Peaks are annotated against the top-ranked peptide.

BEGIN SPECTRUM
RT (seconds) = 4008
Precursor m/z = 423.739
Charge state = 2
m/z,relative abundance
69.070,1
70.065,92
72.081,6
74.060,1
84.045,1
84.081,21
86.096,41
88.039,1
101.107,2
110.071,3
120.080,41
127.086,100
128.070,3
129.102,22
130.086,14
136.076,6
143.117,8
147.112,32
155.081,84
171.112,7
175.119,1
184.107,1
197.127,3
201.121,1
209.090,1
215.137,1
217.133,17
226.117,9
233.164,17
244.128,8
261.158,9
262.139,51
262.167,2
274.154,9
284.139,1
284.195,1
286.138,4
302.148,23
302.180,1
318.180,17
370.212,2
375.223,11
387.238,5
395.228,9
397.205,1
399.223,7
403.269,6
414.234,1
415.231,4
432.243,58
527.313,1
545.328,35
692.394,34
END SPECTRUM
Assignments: [(127.086, "a2"), (70.065, "Imm-P"), (155.081, "b2"), (432.243, "y4"), (262.139, "y2"), (86.096, "Imm-L/I"), (120.080, "Imm-F"), (545.328, "y5"), (692.394, "y6"), (147.112, "y1"), (302.148, "b3"), (129.102, "y1-H2O"), (84.081, "Imm-K-NH3"), (233.164, "int FI-CO"), (318.180, "int FIG"), (130.086, "y1-NH3"), (375.223, "y3"), (274.154, "a3"), (395.228, "y7++"), (261.158, "int FI"), (143.117, "int IG-CO"), (244.128, "y2-H2O"), (399.223, "int IGID"), (171.112, "int IG"), (387.238, "a4"), (286.138, "int GID"), (415.231, "b4"), (101.107, "Imm-K"), (88.039, "Imm-D"), (284.139, "b3-H2O"), (284.195, "int IGI"), (527.313, "y5-H2O"), (414.234, "y4-H2O")]
Proposed peptide: GPFIGIDK
P(correct): 99%
Bonds covered: 7 of 7 | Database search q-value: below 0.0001 | Source protein: PTGR3 (MEDL_757, A0A8S3PQQ4) | Neutral mass: 845.463 Da | Residues the ladder does not order: none

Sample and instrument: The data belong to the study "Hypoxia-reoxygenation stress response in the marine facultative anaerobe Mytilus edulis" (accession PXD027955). Sample source (organism): Mytilus edulis. Sample details: material: digestive gland mitochondria; extract: phosphoprotein enrichment; treatment: normoxic control. Protein cleavage by trypsin. Note that the instrument was Q Exactive.